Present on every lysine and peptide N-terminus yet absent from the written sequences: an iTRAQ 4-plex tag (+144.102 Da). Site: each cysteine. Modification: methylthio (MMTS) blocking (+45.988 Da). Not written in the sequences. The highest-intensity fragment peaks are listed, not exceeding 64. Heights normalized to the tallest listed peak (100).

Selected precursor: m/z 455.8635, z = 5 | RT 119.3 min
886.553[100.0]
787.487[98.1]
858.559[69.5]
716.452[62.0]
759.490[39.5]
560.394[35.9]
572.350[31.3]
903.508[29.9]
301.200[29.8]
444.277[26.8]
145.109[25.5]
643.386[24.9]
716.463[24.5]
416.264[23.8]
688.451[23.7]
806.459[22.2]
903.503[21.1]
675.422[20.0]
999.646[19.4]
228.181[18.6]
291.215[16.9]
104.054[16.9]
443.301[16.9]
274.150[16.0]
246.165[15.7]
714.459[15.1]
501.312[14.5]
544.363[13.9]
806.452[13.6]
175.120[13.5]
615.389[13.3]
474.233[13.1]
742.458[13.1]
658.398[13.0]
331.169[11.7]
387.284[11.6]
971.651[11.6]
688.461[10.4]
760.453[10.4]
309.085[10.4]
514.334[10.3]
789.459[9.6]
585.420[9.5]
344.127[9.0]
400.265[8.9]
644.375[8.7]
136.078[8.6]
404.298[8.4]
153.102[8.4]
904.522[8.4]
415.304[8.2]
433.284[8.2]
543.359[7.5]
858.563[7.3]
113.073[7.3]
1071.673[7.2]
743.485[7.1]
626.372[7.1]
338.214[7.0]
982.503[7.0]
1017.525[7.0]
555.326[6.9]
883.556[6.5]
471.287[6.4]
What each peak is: [(175.120, "y(1)"), (560.394, "y(3)"), (675.422, "y(4)"), (338.214, "y(4)++"), (806.459, "y(5)"), (903.508, "y(6)"), (274.150, "b(1)"), (331.169, "b(2)"), (716.452, "b(4)"), (787.487, "b(5)"), (886.553, "b(6)"), (999.646, "b(7)"), (658.398, "y(4)-NH3"), (416.264, "a(3)"), (688.451, "a(4)"), (759.490, "a(5)"), (858.559, "a(6)"), (344.127, "int(PMD)"), (501.312, "int(DLK)"), (104.054, "immonium M"), (145.109, "whole tag")]
Likeliest peptide: EGLKAVIAGMNPMDLKR (99%)
Theoretical neutral mass: 2274.2917 Da
Share of listed intensity explained: 56%
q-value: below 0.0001
Protein match: Chaperonin GroEL (groEL, B5EN19)
Location: 102-118
Residues the ladder does not order: L3-K4, A8-N11, L15-K16

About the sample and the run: The material is from Acidithiobacillus ferrooxidans ATCC 53993. Recorded for this sample: strain: ATCC 53993; material: cells; itraq mix: control (114), adapted to 100 mM CdSO4 (115), 60 min shock in 75 mM CdSO4 (116). Proteins were proteolysed with trypsin. Measurements were performed with TripleTOF 5600 as the instrument.